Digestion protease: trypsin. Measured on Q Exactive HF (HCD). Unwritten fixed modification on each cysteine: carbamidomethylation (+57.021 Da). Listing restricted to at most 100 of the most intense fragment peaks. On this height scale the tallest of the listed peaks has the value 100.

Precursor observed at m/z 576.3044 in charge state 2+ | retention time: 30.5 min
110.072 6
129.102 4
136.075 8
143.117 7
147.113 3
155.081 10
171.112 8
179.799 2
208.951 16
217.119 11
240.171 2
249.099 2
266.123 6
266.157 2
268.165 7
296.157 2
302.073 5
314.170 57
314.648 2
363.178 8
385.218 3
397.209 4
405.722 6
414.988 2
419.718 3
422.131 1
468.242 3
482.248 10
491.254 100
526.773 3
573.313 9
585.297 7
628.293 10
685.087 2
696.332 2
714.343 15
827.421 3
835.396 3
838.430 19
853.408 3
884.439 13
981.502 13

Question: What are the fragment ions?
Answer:
- y(1) +K, 147.113
- y(3) +TH, 385.218
- y(5) +AE, 585.297
- y(6) +E, 714.343
- y(7) +I, 827.421
- y(8) +G, 884.439
- y(9) +P, 981.502
- y(9)(2+), 491.254
- y(10)(2+) +A, 526.773
- b(2) +VA, 171.112
- b(3) +P, 268.165
- y(1)-H2O, 129.102
- y(6)-H2O, 696.332
- y(9)-H2O(2+), 482.248
- a(2), 143.117
- a(3), 240.171
- int. PG, 155.081
- int. IEA, 314.170
- int. PGIE, 397.209
- int. PGIEA, 468.242
- imm(H), 110.072

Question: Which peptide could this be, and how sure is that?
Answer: VAPGIEAETHK (prob. 99%)

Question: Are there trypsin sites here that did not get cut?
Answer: It has none.

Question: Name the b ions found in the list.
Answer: b2 and b3.

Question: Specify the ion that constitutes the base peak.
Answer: The peak at m/z 491.254 comes from y(9)(2+), that is, the last 9 residues (PGIEAETHK), charge 2+.

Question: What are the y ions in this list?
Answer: y1, y3, y5, y6, y7, y8, y9 and y10.